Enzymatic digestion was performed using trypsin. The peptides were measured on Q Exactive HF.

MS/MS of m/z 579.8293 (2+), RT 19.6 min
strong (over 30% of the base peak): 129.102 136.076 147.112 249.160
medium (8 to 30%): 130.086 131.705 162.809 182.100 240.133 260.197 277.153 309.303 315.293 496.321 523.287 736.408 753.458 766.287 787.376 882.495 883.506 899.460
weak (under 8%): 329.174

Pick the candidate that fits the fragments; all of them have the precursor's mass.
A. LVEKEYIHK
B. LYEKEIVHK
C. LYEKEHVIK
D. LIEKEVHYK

Final answer: C, LYEKEHVIK. How many b and y ions does each candidate match? 2 for A, 6 for B, 8 for C and 2 for D.

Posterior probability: 99%
Peak labels: 136.076 [Imm-Y]; 129.102 [y1-H2O]; 249.160 [a2]; 147.112 [y1]; 277.153 [b2]; 260.197 [y2]; 753.458 [y6]; 130.086 [y1-NH3]; 883.506 [y7+i]; 882.495 [y7]; 523.287 [y8²⁺]; 899.460 [b7]; 496.321 [y4]